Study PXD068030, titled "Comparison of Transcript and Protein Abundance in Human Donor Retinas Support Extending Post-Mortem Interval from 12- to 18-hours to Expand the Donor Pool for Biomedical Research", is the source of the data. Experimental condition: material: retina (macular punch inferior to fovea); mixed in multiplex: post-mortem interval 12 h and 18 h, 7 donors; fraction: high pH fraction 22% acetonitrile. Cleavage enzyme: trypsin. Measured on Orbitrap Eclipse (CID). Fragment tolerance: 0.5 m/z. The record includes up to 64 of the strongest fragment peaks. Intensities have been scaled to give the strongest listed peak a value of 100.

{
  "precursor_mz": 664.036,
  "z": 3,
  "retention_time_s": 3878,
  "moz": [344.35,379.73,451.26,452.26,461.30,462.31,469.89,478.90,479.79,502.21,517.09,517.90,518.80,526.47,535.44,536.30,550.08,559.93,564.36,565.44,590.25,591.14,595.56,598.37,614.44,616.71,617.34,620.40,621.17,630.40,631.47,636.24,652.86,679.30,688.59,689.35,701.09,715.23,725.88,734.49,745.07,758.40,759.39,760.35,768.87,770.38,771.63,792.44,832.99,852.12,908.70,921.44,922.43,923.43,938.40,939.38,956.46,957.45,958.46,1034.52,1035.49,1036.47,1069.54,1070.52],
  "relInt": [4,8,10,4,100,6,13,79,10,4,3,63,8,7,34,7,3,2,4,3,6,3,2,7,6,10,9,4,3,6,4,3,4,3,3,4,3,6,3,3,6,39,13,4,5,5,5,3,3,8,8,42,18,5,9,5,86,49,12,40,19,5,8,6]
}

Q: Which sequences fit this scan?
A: (+304.21)-VADPAYLPTQQDVLR (99%)

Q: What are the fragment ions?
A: 461.30 [b6^2+]; 469.89 [y8-H2O^2+]; 478.90 [y8^2+]; 502.21 [y4]; 517.90 [b7^2+]; 535.44 [y9^2+]; 590.25 [b3]; 591.14 [b3 M+1]; 616.71 [y10^2+ or b9^2+]; 630.40 [y5]; 758.40 [y6 or b5]; 921.44 [b6]; 922.43 [b6 M+1]; 938.40 [y8-H2O]; 939.38 [y8-H2O M+1]; 956.46 [y8]; 957.45 [y8 M+1]; 1034.52 [b7]; 1035.49 [b7 M+1]; 1069.54 [y9]; 1070.52 [y9 M+1]

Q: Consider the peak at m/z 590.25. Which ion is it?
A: At m/z 590.25: b3, corresponding to the first 3 residues (VAD), charge 1+.

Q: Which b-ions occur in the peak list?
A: b3, b6 and b7.